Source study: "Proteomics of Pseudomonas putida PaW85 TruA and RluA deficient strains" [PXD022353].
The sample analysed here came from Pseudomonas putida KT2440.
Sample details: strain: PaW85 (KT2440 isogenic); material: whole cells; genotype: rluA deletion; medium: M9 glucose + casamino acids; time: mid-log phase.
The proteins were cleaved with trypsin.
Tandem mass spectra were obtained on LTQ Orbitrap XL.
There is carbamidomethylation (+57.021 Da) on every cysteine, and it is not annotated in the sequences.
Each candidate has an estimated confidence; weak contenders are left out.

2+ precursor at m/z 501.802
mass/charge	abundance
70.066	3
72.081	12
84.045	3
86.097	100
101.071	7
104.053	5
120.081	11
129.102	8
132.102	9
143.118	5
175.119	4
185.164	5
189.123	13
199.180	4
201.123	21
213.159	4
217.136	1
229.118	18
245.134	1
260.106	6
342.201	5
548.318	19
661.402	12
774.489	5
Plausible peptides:
* DLILPLYR [98%]
Modified residues: none | Chemical formula: C48H79N11O12 | Calculated monoisotopic mass: 1001.5910 Da | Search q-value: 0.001 | Protein: MutT/nudix family protein (PP_1062, Q88NZ1) | Taxon: Pseudomonas putida | Precursor neutral mass: 1001.589 Da
Fragment ions: 70.066 Imm-P, 86.097 Imm-L/I, 175.119 y1, 201.123 a2, 229.118 b2, 342.201 b3, 548.318 y4, 661.402 y5, 774.489 y6